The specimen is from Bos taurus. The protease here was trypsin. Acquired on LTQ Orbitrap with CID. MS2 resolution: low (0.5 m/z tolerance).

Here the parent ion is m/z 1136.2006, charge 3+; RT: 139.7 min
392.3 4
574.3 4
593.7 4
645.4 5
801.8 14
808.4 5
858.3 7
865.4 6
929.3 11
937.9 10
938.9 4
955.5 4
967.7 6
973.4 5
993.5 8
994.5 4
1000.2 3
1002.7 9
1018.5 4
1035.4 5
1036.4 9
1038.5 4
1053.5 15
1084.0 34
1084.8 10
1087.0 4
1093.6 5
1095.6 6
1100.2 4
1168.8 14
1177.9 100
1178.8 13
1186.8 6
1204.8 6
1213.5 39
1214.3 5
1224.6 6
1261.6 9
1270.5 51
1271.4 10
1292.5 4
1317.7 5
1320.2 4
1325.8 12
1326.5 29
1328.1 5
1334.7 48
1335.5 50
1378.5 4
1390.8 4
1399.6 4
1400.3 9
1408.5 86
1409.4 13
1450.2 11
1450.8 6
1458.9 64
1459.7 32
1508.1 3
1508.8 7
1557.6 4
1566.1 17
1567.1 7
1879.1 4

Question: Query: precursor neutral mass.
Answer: 3405.580 Da, i.e. (m/z − 1.00728) × 3.

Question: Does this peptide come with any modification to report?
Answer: Yep: carbamidomethylation on C14.

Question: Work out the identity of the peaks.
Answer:
645.4 y6
808.4 y7
1186.8 y11
801.8 y15(2+)
858.3 y16(2+)
937.9 y17(2+)
1084.0 y19(2+)
1177.9 y21(2+)
1213.5 y22(2+)
1270.5 y23(2+)
1334.7 y24(2+)
1408.5 y25(2+)
1458.9 y26(2+)
1508.1 y27(2+)
1566.1 y28(2+)
392.3 b3
1053.5 b9
1325.8 y24-18(2+)
1035.4 b9-18
1036.4 b9-17
1093.6 b10-17
1224.6 b11-17
929.3 y17-18(2+) or y17-17(2+)
993.5 y18-17(2+) or y18-18(2+)
1450.2 y26-17(2+) or y26-18(2+)

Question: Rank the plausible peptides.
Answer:
1. LYDVTFENAGMYQC[Carbamidomethyl]IAENTHGAIYANAELK | 99%

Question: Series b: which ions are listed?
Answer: b3 and b9.

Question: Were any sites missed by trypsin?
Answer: No.

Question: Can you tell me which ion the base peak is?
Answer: m/z 1177.9 corresponds to y21(2+), i.e. the last 21 residues (GMYQCIAENTHGAIYANAELK), charge 2+.

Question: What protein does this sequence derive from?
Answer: Contactin-1 (CNTN1, Q28106), residues 378 to 407.